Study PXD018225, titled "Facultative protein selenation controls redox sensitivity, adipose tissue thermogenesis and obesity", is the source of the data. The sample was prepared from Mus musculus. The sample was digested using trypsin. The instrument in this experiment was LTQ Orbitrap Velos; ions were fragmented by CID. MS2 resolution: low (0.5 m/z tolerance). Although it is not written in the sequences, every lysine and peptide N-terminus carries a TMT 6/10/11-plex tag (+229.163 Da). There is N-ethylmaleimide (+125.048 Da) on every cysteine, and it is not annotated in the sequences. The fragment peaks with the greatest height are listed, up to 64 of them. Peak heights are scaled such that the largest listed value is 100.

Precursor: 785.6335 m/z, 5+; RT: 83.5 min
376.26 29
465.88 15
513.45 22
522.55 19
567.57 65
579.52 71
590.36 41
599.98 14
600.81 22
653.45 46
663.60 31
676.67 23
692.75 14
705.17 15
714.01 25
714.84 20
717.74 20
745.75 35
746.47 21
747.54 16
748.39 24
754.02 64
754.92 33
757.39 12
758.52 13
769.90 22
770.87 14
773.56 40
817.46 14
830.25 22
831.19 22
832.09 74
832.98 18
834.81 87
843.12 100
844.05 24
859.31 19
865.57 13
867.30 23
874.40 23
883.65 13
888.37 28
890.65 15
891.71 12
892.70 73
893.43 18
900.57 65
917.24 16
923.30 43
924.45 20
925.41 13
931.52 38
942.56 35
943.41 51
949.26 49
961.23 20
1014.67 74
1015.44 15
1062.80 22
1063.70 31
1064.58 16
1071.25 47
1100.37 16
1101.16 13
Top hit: KFPVLNPATEEVICHVEEGDKADVDK - almost certain, 99%
Molecular formula: C164[13C]16H287N37[15N]4O53S
Monoisotopic mass: 3923.1162 Da
Precursor mass error: +3.8 ppm
Cleavages seen: 14 of 25
Observed mass: 3923.131 Da
Annotated peaks:
376.26 29 y(1)
465.88 15 b(4)²⁺
513.45 22 unassigned
522.55 19 b(5)²⁺
567.57 65 y(6)²⁺
579.52 71 b(6)²⁺
590.36 41 y(3)
599.98 14 unassigned
600.81 22 unassigned
653.45 46 y(8)²⁺
663.60 31 b(8)²⁺
676.67 23 unassigned
692.75 14 unassigned
705.17 15 unassigned
714.01 25 b(9)²⁺
714.84 20 unassigned
717.74 20 unassigned
745.75 35 unassigned
746.47 21 unassigned
747.54 16 unassigned
748.39 24 unassigned
754.02 64 unassigned
754.92 33 unassigned
757.39 12 unassigned
758.52 13 y(5)-H2O
769.90 22 unassigned
770.87 14 unassigned
773.56 40 unassigned
817.46 14 unassigned
830.25 22 unassigned
831.19 22 unassigned
832.09 74 y(11)²⁺
832.98 18 unassigned
834.81 87 unassigned
843.12 100 b(11)²⁺
844.05 24 unassigned
859.31 19 unassigned
865.57 13 unassigned
867.30 23 y(18)³⁺
874.40 23 unassigned
883.65 13 unassigned
888.37 28 unassigned
890.65 15 unassigned
891.71 12 unassigned
892.70 73 b(12)²⁺
893.43 18 unassigned
900.57 65 y(12)²⁺
917.24 16 unassigned
923.30 43 y(20)³⁺
924.45 20 unassigned
925.41 13 unassigned
931.52 38 b(20)³⁺
942.56 35 unassigned
943.41 51 unassigned
949.26 49 b(13)²⁺
961.23 20 unassigned
1014.67 74 y(13)²⁺
1015.44 15 unassigned
1062.80 22 unassigned
1063.70 31 unassigned
1064.58 16 unassigned
1071.25 47 y(14)²⁺
1100.37 16 unassigned
1101.16 13 unassigned